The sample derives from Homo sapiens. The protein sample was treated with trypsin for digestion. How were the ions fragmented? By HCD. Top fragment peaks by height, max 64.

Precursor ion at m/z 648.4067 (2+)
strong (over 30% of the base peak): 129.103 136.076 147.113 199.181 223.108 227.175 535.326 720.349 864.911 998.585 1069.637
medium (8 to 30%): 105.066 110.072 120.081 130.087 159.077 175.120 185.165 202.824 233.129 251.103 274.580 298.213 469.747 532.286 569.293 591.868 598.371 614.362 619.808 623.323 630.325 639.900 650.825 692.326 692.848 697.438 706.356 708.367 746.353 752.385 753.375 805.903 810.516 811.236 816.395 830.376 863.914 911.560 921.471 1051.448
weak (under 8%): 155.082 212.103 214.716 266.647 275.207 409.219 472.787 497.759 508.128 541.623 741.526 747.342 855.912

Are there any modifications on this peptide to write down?
No, none.

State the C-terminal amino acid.
It is lysine (K).

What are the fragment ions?
147.113  y1+ +K
275.207  y2+ +K
598.371  y5+ +HSV
697.438  y6+ +V
810.516  y7+ +L
911.560  y8+ +T
998.585  y9+ +S
1069.637  y10+ +A
535.326  y10++
591.868  y11++ +L
227.175  b2+ +LL
298.213  b3+ +A
129.103  y1-H2O+
130.087  y1-NH3+
199.181  a2+
639.900  precursor-NH3++
110.072  immonium H

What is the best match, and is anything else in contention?
LLASTLVHSVKK
Chance of being right: 99%

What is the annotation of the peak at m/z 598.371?
m/z 598.371 is labelled y5+, which refers to the last 5 residues (HSVKK), charge 1+.

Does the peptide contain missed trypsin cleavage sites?
1, on the C-terminal side of K11.